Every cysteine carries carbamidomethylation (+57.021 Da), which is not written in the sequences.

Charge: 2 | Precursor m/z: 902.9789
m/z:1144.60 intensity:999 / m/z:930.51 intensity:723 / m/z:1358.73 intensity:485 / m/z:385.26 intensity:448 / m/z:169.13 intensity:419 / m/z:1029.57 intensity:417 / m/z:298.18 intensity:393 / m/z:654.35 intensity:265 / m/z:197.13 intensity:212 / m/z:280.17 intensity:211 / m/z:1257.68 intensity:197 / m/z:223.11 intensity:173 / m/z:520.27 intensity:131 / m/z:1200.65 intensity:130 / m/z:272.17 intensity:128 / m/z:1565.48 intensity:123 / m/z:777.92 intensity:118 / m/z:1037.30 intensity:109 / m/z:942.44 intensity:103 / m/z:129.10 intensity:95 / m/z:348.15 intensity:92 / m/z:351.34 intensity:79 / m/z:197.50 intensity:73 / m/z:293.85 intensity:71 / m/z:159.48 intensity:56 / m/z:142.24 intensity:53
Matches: {"SYPVTLN(+0.98)VLYGPDLPR": 0.99}
Molecular formula: C84H129N19O25 | Theoretical neutral mass: 1803.9407 Da | Mass error: +1.4 ppm | Intensity explained: 84% | Neutral mass: 1803.943 Da | Residues whose order the peaks leave open: S1-Y2, L9-Y10, G11-D13, P15-R16
Explained peaks:
* 169.13 = int PV-CO
* 197.13 = int PV
* 223.11 = a2
* 272.17 = y2
* 280.17 = int PVT-H2O
* 298.18 = int PVT
* 348.15 = b3
* 385.26 = y3
* 654.35 = y6
* 777.92 = y14++
* 930.51 = y8
* 1029.57 = y9
* 1144.60 = y10
* 1257.68 = y11
* 1358.73 = y12

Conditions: organism=Homo sapiens. Digestion: trypsin. Frag. method: HCD.